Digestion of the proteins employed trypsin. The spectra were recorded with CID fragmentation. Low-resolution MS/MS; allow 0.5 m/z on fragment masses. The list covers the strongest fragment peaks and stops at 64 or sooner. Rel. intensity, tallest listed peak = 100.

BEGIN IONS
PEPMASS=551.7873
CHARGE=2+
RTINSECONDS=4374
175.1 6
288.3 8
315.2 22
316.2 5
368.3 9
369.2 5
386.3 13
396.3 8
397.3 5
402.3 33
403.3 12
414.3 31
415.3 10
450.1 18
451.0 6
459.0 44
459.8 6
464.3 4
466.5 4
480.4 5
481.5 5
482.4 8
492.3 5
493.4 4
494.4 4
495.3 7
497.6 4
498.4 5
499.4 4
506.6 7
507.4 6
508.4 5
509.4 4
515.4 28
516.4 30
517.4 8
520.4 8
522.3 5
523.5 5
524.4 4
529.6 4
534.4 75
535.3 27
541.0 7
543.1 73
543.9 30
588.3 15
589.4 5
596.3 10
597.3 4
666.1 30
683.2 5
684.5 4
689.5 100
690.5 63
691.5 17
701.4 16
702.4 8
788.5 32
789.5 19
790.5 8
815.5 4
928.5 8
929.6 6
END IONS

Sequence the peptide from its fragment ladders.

The precursor has m/z 551.7873 and charge 2+, which gives a neutral mass of 1101.560 Da.

y series, C-terminal residue first, counted from water plus a proton (19.018):
y1 175.1: +156.1 = R
y2 288.3: +113.2 = L/I
y3 402.3: +114.0 = N
y4 515.4: +113.1 = L/I
y? 689.5: +174.1 = tentatively S + S
y? 788.5: +99.0 = V
Step from the last y ion to MH+: 314.1 = maybe K/Q + W; order not shown

We read the b series from the N-terminus, starting from a proton (1.007):
b? 315.2: +314.2 = maybe K/Q + W; order not shown
b? 414.3: +99.1 = V
b? 588.3: +174.0 = tentatively S + S
b? 701.4: +113.1 = L/I
b? 815.5: +114.1 = N
b? 928.5: +113.0 = L/I
Final b -> MH+ less water: 156.1 = R

Reading, N- to C-terminus: <gap 314.2>V<gap 174.0>LNLR (unresolved stretches are given as masses). L is written for L/I.

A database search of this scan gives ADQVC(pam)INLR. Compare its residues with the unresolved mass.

- ADQ: calculated 314.123, observed 314.2
- C(pam): calculated 174.046, observed 174.0
Peptide mass: 1101.560 Da (calculated).

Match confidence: 90%
Marked peaks: y5 (689.5), precursor-H2O²⁺ (543.1), y7²⁺ (459.0), y3 (402.3), y6 (788.5), b4 (414.3), y8²⁺ (516.4), y4 (515.4), b3 (315.2), y6 isotope (789.5), b6 (701.4), b5 (588.3), y3 isotope (403.3), b4 isotope (415.3), b8 (928.5), b6 isotope (702.4), y2 (288.3), b4-H2O (396.3), y1 (175.1), b8 isotope (929.6), b5 isotope (589.4), y4-NH3 (498.4), b7 (815.5), b6-NH3 (684.5)